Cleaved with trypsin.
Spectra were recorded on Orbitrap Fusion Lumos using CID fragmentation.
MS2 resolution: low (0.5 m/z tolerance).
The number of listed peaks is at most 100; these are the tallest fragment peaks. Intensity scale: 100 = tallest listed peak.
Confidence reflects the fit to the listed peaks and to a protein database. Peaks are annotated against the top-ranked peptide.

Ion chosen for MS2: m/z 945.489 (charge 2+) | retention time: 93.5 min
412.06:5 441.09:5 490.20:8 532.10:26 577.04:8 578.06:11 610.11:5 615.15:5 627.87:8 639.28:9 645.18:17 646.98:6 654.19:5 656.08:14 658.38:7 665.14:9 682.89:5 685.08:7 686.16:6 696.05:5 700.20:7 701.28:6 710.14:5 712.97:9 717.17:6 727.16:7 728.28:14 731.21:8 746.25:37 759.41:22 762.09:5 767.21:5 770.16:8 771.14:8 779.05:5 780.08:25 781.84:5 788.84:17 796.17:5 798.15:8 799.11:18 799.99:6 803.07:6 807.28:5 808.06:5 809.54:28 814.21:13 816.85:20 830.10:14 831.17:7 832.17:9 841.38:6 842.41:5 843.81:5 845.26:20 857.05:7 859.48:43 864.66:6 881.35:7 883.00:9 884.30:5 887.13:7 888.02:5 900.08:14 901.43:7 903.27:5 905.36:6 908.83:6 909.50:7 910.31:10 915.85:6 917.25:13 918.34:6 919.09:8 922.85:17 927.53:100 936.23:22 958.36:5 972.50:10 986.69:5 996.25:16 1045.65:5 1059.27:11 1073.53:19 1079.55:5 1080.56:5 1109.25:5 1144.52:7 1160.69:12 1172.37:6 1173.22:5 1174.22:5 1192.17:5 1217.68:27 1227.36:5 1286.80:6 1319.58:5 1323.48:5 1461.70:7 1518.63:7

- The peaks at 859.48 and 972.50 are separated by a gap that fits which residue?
  The separation is 113.02, consistent with leucine or isoleucine (L/I) at residue mass 113.08.

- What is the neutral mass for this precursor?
  1888.963 Da, calculated as (m/z − 1.00728) × 2.

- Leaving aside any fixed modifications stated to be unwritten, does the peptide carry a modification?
  No, none.

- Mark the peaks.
  - b4-NH3+, 412.06
- y5+, 532.10
- y6+ or a6+, 645.18
- b6-NH3+, 656.08
- y7-H2O+, 728.28
- y7+, 746.25
- b8-H2O+, 799.11
- b8-H2O+ isotope, 799.99
- y16++, 816.85
- y8-H2O+, 841.38
- y8+, 859.48
- parent-H2O++, 936.23
- y9+, 972.50
- y10+, 1073.53
- b11+, 1144.52
- y11+, 1160.69
- y12+, 1217.68
- y14+, 1461.70
- y15+, 1518.63

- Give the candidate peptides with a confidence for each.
  QENGPFGSTILTLSNGVR (0.99)

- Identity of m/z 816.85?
  That's y16++ at m/z 816.85, in other words the last 16 residues (NGPFGSTILTLSNGVR), charge 2+.

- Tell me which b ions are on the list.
  b11.

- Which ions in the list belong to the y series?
  y5, y7, y8, y9, y10, y11, y12, y14, y15 and y16.

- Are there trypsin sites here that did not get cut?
  Zero missed sites.